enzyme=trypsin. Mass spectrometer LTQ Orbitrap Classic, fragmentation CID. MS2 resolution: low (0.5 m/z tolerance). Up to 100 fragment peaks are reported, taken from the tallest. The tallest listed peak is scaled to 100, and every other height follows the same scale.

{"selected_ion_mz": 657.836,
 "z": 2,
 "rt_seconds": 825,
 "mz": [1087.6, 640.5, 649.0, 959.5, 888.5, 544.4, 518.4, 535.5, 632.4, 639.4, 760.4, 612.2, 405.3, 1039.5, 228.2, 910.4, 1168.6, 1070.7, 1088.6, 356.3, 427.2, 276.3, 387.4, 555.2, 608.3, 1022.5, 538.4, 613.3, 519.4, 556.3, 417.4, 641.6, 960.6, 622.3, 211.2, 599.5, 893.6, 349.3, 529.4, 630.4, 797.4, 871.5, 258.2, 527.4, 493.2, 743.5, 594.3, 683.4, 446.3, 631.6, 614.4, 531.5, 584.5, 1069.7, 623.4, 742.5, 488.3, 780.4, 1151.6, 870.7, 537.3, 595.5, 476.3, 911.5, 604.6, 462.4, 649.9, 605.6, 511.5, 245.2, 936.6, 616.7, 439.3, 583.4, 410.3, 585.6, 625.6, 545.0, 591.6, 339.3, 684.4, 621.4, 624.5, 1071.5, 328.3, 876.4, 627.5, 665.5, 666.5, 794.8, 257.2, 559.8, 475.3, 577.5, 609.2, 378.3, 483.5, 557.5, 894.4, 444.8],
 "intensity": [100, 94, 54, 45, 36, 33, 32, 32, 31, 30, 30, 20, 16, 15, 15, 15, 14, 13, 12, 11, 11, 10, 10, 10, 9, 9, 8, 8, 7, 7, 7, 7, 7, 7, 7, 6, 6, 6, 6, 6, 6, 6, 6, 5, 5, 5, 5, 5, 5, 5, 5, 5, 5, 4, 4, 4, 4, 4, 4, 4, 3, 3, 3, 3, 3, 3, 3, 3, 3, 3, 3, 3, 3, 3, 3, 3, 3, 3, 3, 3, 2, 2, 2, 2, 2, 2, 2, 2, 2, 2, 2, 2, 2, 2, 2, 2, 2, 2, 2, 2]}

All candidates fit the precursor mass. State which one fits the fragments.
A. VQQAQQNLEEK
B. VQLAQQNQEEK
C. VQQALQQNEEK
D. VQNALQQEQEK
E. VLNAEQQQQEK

A
Matching the b and y ions to the spectrum gives 20 for A, 9 for B, 15 for C, 8 for D and 6 for E.

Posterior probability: 0.99
Fragment matches:
| m/z | ion |
|---|---|
| 211.2 | b2-NH3 |
| 228.2 | b2 |
| 258.2 | y2-H2O |
| 276.3 | y2 |
| 328.3 | a3 |
| 339.3 | b3-NH3 |
| 356.3 | b3 |
| 405.3 | y3 |
| 410.3 | b4-NH3 |
| 427.2 | b4 |
| 518.4 | y4 |
| 519.4 | y4 isotope |
| 535.5 | y9-H2O++ |
| 537.3 | b5-H2O |
| 538.4 | b5-NH3 |
| 544.4 | y9++ |
| 555.2 | b5 |
| 608.3 | y10++ |
| 632.4 | y5 |
| 649.0 | precursor-H2O++ |
| 683.4 | b6 |
| 684.4 | b6 isotope |
| 742.5 | y6-H2O |
| 760.4 | y6 |
| 780.4 | b7-NH3 |
| 797.4 | b7 |
| 888.5 | y7 |
| 893.6 | b8-NH3 |
| 894.4 | b8-NH3 isotope |
| 910.4 | b8 |
| 911.5 | b8 isotope |
| 959.5 | y8 |
| 960.6 | y8 isotope |
| 1022.5 | b9-NH3 |
| 1039.5 | b9 |
| 1087.6 | y9 |
| 1088.6 | y9 isotope |
| 1151.6 | b10-NH3 |
| 1168.6 | b10 |